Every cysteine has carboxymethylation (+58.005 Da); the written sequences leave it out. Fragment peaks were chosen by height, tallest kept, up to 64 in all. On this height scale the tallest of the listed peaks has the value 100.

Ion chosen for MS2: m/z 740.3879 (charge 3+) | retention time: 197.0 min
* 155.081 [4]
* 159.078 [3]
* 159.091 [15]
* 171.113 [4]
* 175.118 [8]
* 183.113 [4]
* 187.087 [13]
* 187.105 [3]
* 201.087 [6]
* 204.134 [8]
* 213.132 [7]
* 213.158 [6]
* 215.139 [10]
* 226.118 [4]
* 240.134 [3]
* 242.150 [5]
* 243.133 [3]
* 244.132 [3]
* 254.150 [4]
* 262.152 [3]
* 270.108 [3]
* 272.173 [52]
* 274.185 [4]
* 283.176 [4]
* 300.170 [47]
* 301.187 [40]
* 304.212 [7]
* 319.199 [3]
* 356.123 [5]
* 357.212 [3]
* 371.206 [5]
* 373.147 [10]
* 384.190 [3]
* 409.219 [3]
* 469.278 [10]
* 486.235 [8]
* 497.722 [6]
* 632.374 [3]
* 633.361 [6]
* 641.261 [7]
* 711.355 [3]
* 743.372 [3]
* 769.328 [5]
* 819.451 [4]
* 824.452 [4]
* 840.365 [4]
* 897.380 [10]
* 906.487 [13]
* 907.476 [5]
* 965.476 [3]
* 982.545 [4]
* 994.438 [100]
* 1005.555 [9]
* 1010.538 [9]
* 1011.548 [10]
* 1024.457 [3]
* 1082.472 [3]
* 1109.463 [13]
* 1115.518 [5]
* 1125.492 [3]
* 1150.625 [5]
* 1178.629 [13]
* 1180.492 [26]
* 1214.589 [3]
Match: TKEQANAVSDAVVSSVNTVATK
Assignment confidence: 0.90
Also possible: none close
Mods: none; Chemical formula: C92H159N27O36; Calculated monoisotopic mass: 2218.1441 Da; Mass error: -1.0 ppm; Explained intensity: 15%; Bond coverage: 8 of 21; Protein: Gamma-synuclein (SNCG, F6U4X0); Position in protein: 59-80; Species: Callithrix jacchus; Neutral mass: 2218.142 Da; Residues whose order the peaks leave open: T1-Q4, A5-A7, V8-A11, S15-V16, N17-V19, A20-K22
Assigned peaks:
244.13	b4^2
301.19	y3-H2O
319.20	y3
633.36	y6
743.37	b7
819.45	y8
906.49	y9
1005.56	y10
1115.52	b11
1214.59	b12
Likely interfering peptide: LWADPGAQACFSR/2 at m/z 740.34, with y1 175.12, y2 262.15, b2 300.17, b3 371.21, y3 409.22, b4 486.24, y6 769.33, y7 840.37, y8 897.38, y9 994.44, y10 1109.46

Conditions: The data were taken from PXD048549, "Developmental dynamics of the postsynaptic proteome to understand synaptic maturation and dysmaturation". Organisms in this study: Callithrix jacchus and Mus musculus. Sample details: health: normal; time: adult; extract: postsynaptic density fraction. Enzymatic digestion was performed using trypsin. Fragment spectra were generated by HCD and measured on Q Exactive HF-X.